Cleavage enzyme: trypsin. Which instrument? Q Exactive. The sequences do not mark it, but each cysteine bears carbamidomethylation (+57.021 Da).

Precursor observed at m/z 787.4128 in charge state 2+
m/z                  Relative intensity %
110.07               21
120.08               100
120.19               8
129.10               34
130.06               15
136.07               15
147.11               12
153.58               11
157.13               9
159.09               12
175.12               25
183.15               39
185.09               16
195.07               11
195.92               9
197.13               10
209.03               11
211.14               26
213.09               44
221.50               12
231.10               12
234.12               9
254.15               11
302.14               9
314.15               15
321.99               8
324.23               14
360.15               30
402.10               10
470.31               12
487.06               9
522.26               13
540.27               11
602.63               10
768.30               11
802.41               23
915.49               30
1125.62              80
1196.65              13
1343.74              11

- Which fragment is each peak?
  175.12	y1 +R
540.27	y4 +TTY
802.41	y6 +YV
915.49	y7 +L
1125.62	y9 +PI
1196.65	y10 +A
1343.74	y11 +F
231.10	b2 +ET
522.26	y4-H2O
213.09	b2-H2O
360.15	b3-H2O
183.15	internal-PI-CO
211.14	internal-PI
324.23	internal-PIL
120.08	imm F
136.07	imm Y

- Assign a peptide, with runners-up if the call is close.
  ETFAPILYVTTYR
Confidence in the match: secure, 99%